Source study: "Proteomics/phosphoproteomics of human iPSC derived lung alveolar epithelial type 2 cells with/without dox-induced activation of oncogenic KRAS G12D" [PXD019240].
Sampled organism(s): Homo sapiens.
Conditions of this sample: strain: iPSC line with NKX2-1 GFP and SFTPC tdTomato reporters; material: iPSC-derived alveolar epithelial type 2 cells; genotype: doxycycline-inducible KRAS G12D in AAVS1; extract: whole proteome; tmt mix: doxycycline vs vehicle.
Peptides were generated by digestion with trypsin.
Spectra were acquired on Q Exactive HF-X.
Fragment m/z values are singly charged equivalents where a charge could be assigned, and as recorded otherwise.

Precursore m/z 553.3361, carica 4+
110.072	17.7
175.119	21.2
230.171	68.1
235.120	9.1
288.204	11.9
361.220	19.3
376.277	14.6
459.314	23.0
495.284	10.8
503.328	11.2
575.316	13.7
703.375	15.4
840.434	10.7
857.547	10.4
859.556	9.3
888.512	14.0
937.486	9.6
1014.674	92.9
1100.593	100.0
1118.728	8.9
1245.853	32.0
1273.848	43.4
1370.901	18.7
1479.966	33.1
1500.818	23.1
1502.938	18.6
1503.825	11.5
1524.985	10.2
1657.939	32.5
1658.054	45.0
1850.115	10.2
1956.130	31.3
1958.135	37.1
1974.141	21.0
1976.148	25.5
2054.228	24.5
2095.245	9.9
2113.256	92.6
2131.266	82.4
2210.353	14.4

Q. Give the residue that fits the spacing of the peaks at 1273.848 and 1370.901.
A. It works out to 97.053, which fits proline (P) (residue mass 97.053).

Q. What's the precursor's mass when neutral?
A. Mass (neutral) 2209.315 Da, computed as (m/z − 1.00728) × 4.

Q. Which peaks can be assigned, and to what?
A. {"y1 +R": 175.119, "y3 +VS": 361.220, "y5 +VD": 575.316, "y6 +Q": 703.375, "y7 +H": 840.434, "y8 +P": 937.486, "b5": 1273.848, "b6 +P": 1370.901, "b7³⁺ +H": 503.328, "b10 +QVD": 1850.115, "a5": 1245.853, "immonium H": 110.072, "tag ion": 230.171}

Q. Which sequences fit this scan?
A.
1) (tmt)-K(tmt)LK(tmt)SEPHQVDVSR (confidence 99%)

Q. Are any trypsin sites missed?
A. n = 2; after K1 and K3.

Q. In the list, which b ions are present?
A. b5, b6, b7 and b10.

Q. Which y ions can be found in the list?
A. y1, y3, y5, y6, y7 and y8.